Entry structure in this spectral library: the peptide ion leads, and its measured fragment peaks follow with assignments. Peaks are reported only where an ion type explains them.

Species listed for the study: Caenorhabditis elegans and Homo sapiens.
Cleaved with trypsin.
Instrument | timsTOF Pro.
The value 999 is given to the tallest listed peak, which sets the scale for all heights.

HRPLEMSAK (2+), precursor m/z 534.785
277.142 -> 15 "b2-NH3", 417.704 -> 15 "b7-NH3++", 452.735 -> 18 "b8-H2O++", 633.347 -> 55 "b5", 764.388 -> 13 "b6",
775.395 -> 52 "y7", 833.396 -> 16 "b7-H2O", 851.411 -> 42 "b7", 905.438 -> 19 "b8-NH3", 922.455 -> 49 "b8",
931.495 -> 15 "y8", 1068.560 -> 999 "p"
How sure: confident

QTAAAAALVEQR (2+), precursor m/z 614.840
372.190 -> 245 "b4", 496.249 -> 208 "b6-H2O", 514.262 -> 382 "b6", 644.372 -> 569 "y5", 715.404 -> 803 "y6",
786.443 -> 61 "y7", 857.486 -> 999 "y8", 928.505 -> 514 "y9", 999.555 -> 141 "y10"
How sure: confident